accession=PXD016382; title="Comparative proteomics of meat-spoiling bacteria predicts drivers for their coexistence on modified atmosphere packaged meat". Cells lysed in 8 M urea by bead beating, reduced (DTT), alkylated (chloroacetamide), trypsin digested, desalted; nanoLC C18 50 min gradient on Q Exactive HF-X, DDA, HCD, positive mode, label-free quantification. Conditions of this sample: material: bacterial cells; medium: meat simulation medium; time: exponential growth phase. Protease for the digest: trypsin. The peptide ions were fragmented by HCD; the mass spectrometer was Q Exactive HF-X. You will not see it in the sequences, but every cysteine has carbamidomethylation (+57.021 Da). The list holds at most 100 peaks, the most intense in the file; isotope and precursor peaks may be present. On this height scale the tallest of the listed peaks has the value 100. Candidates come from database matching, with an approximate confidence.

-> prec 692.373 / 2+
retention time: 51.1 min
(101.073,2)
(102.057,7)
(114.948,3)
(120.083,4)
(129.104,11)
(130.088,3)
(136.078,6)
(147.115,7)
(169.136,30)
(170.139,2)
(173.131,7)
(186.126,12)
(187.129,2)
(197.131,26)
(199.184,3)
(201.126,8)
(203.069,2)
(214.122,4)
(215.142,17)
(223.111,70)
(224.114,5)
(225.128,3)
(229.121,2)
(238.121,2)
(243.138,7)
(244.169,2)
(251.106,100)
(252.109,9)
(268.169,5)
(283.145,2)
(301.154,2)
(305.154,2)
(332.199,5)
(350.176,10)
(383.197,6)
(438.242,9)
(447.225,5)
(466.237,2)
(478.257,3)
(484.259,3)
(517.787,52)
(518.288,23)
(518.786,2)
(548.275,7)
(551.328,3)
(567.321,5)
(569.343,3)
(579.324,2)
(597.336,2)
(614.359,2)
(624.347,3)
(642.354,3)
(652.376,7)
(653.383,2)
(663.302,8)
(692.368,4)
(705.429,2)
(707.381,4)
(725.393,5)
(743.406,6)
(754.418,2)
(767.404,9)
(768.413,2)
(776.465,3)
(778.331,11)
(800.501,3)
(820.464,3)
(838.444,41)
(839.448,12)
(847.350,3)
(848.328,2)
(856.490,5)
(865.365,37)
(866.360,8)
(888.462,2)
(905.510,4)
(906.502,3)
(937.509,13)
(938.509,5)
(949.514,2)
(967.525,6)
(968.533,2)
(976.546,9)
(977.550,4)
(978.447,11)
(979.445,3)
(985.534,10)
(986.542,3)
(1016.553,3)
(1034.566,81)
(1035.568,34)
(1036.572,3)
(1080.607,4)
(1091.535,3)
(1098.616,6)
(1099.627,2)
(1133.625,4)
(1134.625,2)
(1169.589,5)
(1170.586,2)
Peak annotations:
- y1, 147.115
- y4, 438.242
- y5, 551.328
- y6, 652.376
- y7, 767.404
- y8, 838.444
- y9, 937.509
- y10, 1034.566
- y10++, 517.787
- y11, 1133.625
- y11++, 567.321
- b2, 251.106
- b3, 350.176
- y1-H2O, 129.104
- y1-NH3, 130.088
- y10-H2O, 1016.553
- a2, 223.111
- p++, 692.368
- internal VP-CO, 169.136
- internal IS-CO, 173.131
- internal VP, 197.131
- internal IS, 201.126
- internal TI, 215.142
- internal PVA, 268.169
- internal PVAD, 383.197
- internal PVADTI, 597.336
- imm(F), 120.083
- imm(Y), 136.078
- internal VP-CO isotope, 170.139
- a2 isotope, 224.114
- b2 isotope, 252.109
- y10++ isotope, 518.288
- y10++ 2nd isotope, 518.786
- y6 isotope, 653.383
- y7 isotope, 768.413
- y8 isotope, 839.448
- y9 isotope, 938.509
- y10 isotope, 1035.568
- y10 2nd isotope, 1036.572
- y11 isotope, 1134.625
Potential peptides:
- SYVPVADTISGFK, almost certain
Chemical formula: C64H98N14O20
Calculated mass: 1382.7082 Da
Share of listed intensity explained: 70%
Bond coverage: 9 of 12
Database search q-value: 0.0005
Protein match: ATP synthase subunit beta (atpD, A0A2X0QPK8)
Observed mass: 1382.731 Da
Order not fixed by the main ion series: S1-Y2, S10-F12